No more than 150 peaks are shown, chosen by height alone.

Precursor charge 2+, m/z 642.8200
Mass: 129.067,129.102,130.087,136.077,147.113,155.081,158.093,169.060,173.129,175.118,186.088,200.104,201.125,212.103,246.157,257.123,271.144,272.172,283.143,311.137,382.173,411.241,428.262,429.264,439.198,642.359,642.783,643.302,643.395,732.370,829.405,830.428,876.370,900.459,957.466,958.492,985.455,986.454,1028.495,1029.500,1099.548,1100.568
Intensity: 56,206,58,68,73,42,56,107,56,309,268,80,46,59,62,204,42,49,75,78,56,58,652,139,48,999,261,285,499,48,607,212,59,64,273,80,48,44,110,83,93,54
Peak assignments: 129.07 [int AG], 158.09 [a2+], 169.06 [b2-NH3+], 175.12 [y1+], 186.09 [b2+], 200.10 [int QA], 246.16 [y2+], 257.12 [b3+], 311.14 [b4-NH3+], 439.20 [b6-NH3+], 732.37 [y7+], 829.41 [y8+], 900.46 [y9+], 957.47 [y10+], 1028.50 [y11+], 1029.50 [y11+ iso1], 1099.55 [y12+]
Proposed peptide: GQAAGAPTAGQEAR [secure]
Mods: none; Chemical formula: C51H85N19O20; Theoretical neutral mass: 1283.6218 Da; Mass error: +2.8 ppm; Cleavages seen: 8 of 13; Source protein: POP1 homolog, ribonuclease P/MRP subunit (Pop1, D4AE75); Taxon: Rattus norvegicus; Order taken from the database: G1-Q2, T8-E12

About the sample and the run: The sample is from Rattus norvegicus. Conditions of this sample: material: neonatal cardiomyocyte and sympathetic neuron co-culture cells; treatment: co-culture with sympathetic stellate neurons. Proteolysis: trypsin. Recorded on Q Exactive.